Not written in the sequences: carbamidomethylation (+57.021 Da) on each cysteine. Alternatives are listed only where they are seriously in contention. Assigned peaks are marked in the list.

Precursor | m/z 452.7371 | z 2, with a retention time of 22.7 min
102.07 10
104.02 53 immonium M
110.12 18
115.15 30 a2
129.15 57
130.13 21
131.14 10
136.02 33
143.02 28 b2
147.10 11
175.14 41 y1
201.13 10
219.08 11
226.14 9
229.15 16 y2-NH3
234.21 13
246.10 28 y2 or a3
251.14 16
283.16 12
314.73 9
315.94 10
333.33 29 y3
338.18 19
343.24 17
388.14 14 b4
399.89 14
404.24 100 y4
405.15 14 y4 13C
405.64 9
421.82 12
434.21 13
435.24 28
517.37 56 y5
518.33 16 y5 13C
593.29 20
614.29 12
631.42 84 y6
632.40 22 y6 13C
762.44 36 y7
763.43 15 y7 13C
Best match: AAMNLASAR [almost certain, 99%]
Modified residues: none
Molecular formula: C36H65N13O12S
Theoretical neutral mass: 903.4596 Da
Mass error: +0.0 ppm
Matched intensity: 60%
Protein match: Serine/arginine repetitive matrix protein 2 (Srrm2, Q8BTI8)
Location: 2190-2198
Observed mass: 903.460 Da
Peptide ends: one end was not made by the enzyme
Order not shown by the fragments: S7-A8

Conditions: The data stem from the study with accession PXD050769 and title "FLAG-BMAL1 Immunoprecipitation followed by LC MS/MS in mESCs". The sample is from Mus musculus. Conditions of this sample: strain: embryonic stem cells; material: nuclear extract; genotype: FLAG-BMAL1 expressing; treatment: anti-FLAG immunoprecipitation; extract: anti-FLAG pull-down, on-bead tryptic digest. The proteins underwent trypsin digestion. Spectra from LTQ Orbitrap, fragmentation method HCD. Fragment tolerance: 0.5 m/z.